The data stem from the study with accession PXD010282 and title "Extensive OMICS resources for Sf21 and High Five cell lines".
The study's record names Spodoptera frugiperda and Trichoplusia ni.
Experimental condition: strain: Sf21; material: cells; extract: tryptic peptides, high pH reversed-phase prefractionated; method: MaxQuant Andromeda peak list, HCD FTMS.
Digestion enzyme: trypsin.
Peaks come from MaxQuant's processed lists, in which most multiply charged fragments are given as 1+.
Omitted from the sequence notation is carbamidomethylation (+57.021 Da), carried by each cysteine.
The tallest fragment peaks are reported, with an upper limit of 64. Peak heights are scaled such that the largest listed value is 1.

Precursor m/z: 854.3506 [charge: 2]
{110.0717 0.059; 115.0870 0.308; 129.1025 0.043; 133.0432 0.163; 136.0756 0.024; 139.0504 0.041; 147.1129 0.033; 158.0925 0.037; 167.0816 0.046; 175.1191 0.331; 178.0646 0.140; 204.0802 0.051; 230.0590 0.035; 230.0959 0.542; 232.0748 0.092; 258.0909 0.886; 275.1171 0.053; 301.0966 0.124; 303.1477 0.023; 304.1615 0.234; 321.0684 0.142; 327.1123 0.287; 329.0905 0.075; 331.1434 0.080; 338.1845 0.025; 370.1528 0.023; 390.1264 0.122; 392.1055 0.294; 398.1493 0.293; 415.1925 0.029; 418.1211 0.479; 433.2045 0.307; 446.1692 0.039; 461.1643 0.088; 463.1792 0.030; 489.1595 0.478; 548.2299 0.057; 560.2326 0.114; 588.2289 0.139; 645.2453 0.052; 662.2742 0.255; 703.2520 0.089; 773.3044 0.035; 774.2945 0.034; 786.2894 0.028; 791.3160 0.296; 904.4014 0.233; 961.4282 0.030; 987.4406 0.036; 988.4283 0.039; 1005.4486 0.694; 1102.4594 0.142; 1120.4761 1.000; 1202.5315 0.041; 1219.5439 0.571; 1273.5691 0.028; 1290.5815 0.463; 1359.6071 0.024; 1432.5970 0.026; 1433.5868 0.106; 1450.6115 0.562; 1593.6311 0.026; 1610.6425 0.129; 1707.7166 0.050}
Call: PCCAVDTIENDEER
Confidence: near certain
Modifications: only the fixed ones
Chemical formula: C66H106N20O29S2
Precursor error: -0.6 ppm
Share of listed intensity explained: 84%
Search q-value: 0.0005
Order not shown by the fragments: none
Fragment annotation: y9+ = 1120.4761; b2+ = 258.0909; y8+ = 1005.4486; y10+ = 1219.5439; y12+ = 1450.6115; a2+ = 230.0959; b3+ = 418.1211; b4+ = 489.1595; y11+ = 1290.5815; y1+ = 175.1191; y3+ = 433.2045; y6+ = 791.3160; internal-CCA = 392.1055; y5+ = 662.2742; y2+ = 304.1615; y7+ = 904.4014; immonium C(cam) = 133.0432; internal-CC = 321.0684; y9-H2O+ = 1102.4594; b5+ = 588.2289; y13+ = 1610.6425; a3+ = 390.1264; a5+ = 560.2326; y12-NH3+ = 1433.5868; internal-CA = 232.0748; b6+ = 703.2520; a4+ = 461.1643; internal-CAV = 331.1434; y4+ = 548.2299; y5-NH3+ = 645.2453; internal-CA-CO = 204.0802; y8-NH3+ = 988.4283; internal-CAVD = 446.1692; y1-NH3+ = 158.0925; y8-H2O+ = 987.4406; y6-H2O+ = 773.3044; y6-NH3+ = 774.2945; y3-H2O+ = 415.1925; b7-H2O+ = 786.2894; y12-H2O+ = 1432.5970